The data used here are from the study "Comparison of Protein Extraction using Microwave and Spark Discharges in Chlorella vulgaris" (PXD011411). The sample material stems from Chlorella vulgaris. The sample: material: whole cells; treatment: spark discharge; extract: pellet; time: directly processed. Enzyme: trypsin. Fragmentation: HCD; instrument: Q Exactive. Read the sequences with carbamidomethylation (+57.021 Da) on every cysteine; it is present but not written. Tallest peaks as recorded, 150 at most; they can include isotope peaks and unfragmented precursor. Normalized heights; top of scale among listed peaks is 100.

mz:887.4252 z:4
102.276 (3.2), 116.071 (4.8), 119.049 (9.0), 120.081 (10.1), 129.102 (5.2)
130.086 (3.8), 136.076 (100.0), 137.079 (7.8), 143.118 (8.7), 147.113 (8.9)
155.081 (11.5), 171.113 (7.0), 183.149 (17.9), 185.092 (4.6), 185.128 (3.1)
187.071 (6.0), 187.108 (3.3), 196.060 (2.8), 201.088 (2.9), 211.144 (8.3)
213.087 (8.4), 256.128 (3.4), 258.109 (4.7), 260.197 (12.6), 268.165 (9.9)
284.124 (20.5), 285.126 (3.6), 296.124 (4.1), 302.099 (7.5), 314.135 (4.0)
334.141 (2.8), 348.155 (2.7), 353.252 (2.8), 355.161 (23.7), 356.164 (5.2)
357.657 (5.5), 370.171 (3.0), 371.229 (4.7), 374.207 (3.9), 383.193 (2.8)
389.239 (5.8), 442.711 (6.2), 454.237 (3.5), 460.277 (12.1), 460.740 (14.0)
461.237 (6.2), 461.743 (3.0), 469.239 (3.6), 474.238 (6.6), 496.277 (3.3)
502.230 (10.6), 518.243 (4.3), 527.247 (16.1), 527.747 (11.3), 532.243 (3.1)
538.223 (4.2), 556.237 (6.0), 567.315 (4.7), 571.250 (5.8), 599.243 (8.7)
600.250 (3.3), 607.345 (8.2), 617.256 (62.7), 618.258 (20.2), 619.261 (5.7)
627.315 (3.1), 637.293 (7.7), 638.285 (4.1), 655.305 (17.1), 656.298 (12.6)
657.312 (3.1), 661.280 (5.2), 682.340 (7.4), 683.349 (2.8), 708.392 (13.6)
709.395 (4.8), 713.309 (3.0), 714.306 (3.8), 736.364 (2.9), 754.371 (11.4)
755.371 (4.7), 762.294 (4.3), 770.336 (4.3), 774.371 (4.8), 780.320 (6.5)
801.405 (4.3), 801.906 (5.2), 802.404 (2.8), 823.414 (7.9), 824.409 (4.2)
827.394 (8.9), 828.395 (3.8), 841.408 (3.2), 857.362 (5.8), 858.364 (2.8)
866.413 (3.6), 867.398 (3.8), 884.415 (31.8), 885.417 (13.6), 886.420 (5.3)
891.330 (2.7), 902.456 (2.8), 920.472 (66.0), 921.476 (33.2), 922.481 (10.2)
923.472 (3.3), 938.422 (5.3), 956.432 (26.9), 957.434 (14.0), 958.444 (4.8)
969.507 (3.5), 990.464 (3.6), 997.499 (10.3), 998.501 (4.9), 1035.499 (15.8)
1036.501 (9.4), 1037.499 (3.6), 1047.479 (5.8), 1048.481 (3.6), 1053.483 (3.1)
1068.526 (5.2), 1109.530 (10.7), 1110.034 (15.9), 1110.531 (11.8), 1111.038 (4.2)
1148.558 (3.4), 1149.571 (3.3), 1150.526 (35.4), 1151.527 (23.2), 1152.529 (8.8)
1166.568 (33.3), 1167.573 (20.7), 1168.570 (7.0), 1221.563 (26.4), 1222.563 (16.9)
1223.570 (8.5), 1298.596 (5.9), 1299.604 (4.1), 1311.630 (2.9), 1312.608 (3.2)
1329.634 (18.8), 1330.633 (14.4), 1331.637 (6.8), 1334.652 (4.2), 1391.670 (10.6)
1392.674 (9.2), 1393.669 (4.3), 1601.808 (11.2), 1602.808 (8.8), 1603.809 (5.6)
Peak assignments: 120.081 is imm(F), 129.102 is y1-H2O, 130.086 is y1-NH3, 136.076 is imm(Y), 137.079 is imm(Y) iso1, 143.118 is int. LG-CO, 147.113 is y1, 155.081 is int. GP, 171.113 is int. LG, 183.149 is int. PL-CO, 185.092 is int. DP-CO, 185.128 is int. LA, 187.071 is int. GE, 187.108 is b2, 201.088 is int. EA, 211.144 is int. PL, 213.087 is int. DP, 258.109 is int. AGE, 260.197 is y2, 268.165 is int. PLG, 284.124 is int. PGE, 285.126 is int. PGE iso1, 296.124 is int. PDT-H2O, 302.099 is int. ADD, 314.135 is int. PDT, 334.141 is int. AFD, 348.155 is int. EAF, 355.161 is int. PAGE, 356.164 is int. PAGE iso1, 371.229 is y3-H2O, 374.207 is int. PLY, 383.193 is int. DPLG, 389.239 is y3, 460.277 is y4, 460.740 is y8^2, 461.237 is int. FAEL, 469.239 is b6, 502.230 is int. PGEAF, 532.243 is int. PDTFA, 567.315 is int. PLGLAD, 607.345 is y5, 617.256 is int. PGEAFD, 618.258 is int. PGEAFD iso1, 619.261 is int. PGEAFD iso2, 637.293 is b8-H2O, 655.305 is b8, 661.280 is int. PDTFAE, 708.392 is y6, 709.395 is y6 iso1, 736.364 is b9-H2O, 754.371 is b9, 755.371 is b9 iso1, 801.405 is y15^2, 801.906 is y15^2 iso1, 802.404 is y15^2 iso2, 823.414 is y7, 841.408 is b10, 902.456 is y8-H2O, 920.472 is y8, 921.476 is y8 iso1, 922.481 is y8 iso2, 938.422 is b11-H2O, 956.432 is b11, 957.434 is b11 iso1, 958.444 is b11 iso2, 1035.499 is y9, 1036.501 is y9 iso1, 1037.499 is y9 iso2, 1053.483 is b12, 1109.530 is y21^2, 1110.034 is y21^2 iso1, 1110.531 is y21^2 iso2, 1111.038 is y21^2 iso3, 1148.558 is b13-H2O, 1149.571 is b13-H2O iso1, 1150.526 is y10, 1151.527 is y10 iso1, 1152.529 is y10 iso2, 1166.568 is b13, 1167.573 is b13 iso1, 1168.570 is b13 iso2, 1221.563 is y11, 1222.563 is y11 iso1, 1223.570 is y11 iso2, 1311.630 is b14-H2O, 1329.634 is b14, 1330.633 is b14 iso1, 1331.637 is b14 iso2, 1334.652 is y12, 1391.670 is y13, 1392.674 is y13 iso1, 1393.669 is y13 iso2, 1601.808 is y15, 1602.808 is y15 iso1, 1603.809 is y15 iso2
Hits:
#1 VSGGPAGEVSDPLYPGEAFDPLGLADDPDTFAELK | 0.99
Chemical formula: C159H236N36O56 | Calculated monoisotopic mass: 3545.6726 Da | Matched intensity: 78% | Bonds covered: 23 of 34 | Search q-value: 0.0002 | Species: Chlorella vulgaris | Stretches of unproven order: V1-S2, G3-A6, G7-E8, P15-D20, P21-L22